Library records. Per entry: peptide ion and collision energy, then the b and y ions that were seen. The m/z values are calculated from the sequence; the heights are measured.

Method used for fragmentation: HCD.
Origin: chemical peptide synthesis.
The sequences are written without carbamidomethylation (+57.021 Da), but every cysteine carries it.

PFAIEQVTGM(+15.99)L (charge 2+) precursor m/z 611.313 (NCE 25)
132.102 33 y1
245.128 17 b2
279.137 59 y2
316.166 40 b3
336.159 47 y3
429.250 32 b4
437.206 91 y4
536.275 28 y5
558.292 42 b5
664.333 15 y6
686.351 61 b6
785.419 100 b7
793.376 7 y7
886.467 44 b8
943.488 95 b9
1090.524 39 b10

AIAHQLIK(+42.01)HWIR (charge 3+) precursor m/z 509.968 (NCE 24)
175.119 4 y1
185.128 14 b2
256.166 3 b3
288.203 3 y2
306.174 7 y4^2+
391.227 5 y5^2+
393.224 2 b4
447.769 3 y6^2+
459.282 2 b8^2+
474.282 12 y3
504.311 7 y7^2+
521.283 3 b5
527.811 7 b9^2+
568.340 12 y8^2+
611.341 17 y4
620.851 2 b10^2+
634.367 7 b6
636.870 28 y9^2+
672.388 100 y10^2+
677.393 2 b11^2+
728.930 4 y11^2+
747.451 6 b7
781.447 10 y5
894.531 3 y6
917.557 4 b8
1007.615 2 y7
1135.673 3 y8

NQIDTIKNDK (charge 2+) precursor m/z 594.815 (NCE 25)
147.113 9 y1
243.109 85 b2
262.140 3 y2
356.193 29 b3
376.183 12 y3
471.220 9 b4
473.764 6 y8^2+
504.278 12 y4
537.793 18 y9^2+
617.362 6 y5
685.352 3 b6
718.409 21 y6
833.436 71 y7
946.520 100 y8
1042.516 12 b9

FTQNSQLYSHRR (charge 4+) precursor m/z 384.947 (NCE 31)
175.119 23 y1
234.643 6 y3^2+
240.130 2 y5^3+
249.123 7 b2
278.159 18 y4^2+
331.220 1 y2
359.691 79 y5^2+
377.182 4 b3
416.233 100 y6^2+
468.279 2 y3
480.262 22 y7^2+
491.225 7 b4
523.778 10 y8^2+
555.311 2 y4
578.257 7 b5
580.800 7 y9^2+
644.829 1 y10^2+
718.374 2 y5